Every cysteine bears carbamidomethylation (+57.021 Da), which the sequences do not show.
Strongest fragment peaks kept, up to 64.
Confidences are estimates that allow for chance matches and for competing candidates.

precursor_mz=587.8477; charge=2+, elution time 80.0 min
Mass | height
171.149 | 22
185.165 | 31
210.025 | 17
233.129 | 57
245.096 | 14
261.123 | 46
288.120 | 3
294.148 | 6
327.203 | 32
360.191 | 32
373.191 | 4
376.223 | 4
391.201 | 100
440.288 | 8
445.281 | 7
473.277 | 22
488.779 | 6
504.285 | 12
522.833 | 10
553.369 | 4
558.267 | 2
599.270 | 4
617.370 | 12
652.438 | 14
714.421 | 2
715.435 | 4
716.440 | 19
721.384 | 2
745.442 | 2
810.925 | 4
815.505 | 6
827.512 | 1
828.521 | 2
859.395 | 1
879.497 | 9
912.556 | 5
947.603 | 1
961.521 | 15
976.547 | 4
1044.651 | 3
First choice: VVPYVIIPM(ox)K (prob. 99%)
Formula: C57H95N11O13S
Calculated monoisotopic mass: 1173.6832 Da
Mass error: -2.0 ppm
Neutral mass: 1173.681 Da
Matched peaks: 391.201 (y3), 327.203 (y3-CH4SO), 360.191 (internal VPY), 171.149 (a2), 473.277 (internal PYVI), 716.440 (y6), 652.438 (y6-CH4SO), 504.285 (y4), 617.370 (y5), 879.497 (y7), 440.288 (y4-CH4SO), 815.505 (y7-CH4SO), 488.779 (y8 2+), 294.148 (y2), 912.556 (y8-CH4SO), 376.223 (internal YVI), 976.547 (y8), 373.191 (y3-H2O), 553.369 (y5-CH4SO)

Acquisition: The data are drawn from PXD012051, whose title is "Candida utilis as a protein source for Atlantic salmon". The sample was prepared from Salmo salar. The protease used was trypsin. The instrument used was Q Exactive.